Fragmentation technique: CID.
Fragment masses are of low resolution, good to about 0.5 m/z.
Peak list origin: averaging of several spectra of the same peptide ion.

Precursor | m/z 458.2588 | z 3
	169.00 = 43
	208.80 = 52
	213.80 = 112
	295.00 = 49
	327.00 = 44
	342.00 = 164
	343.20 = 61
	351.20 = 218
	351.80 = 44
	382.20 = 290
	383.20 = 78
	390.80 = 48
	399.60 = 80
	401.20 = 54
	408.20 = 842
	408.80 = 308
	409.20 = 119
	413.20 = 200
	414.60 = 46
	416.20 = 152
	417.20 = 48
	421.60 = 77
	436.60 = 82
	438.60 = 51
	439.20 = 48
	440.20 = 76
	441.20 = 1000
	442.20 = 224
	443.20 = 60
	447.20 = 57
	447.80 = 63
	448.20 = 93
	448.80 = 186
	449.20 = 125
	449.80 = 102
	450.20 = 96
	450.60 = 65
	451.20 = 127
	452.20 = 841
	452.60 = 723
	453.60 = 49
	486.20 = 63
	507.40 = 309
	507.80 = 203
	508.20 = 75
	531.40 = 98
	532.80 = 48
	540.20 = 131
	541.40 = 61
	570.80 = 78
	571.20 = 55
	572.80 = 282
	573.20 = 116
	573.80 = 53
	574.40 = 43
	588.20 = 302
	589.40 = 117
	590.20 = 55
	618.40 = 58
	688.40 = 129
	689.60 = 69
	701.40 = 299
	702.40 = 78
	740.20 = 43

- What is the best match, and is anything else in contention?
  EVMVVNIGDKLR
Match probability: 99%

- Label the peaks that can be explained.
  416.20 → y3
531.40 → y4
588.20 → y5
701.40 → y6
351.20 → y6^2+
408.20 → y7^2+
507.40 → y9^2+
572.80 → y10^2+
448.80 → y8-H2O^2+
441.20 → b4-H2O
540.20 → b5-H2O
342.00 → b3-H2O or y6-H2O^2+
452.20 → parent-H2O^3+
417.20 → y3 isotope
442.20 → b4-H2O isotope
702.40 → y6 isotope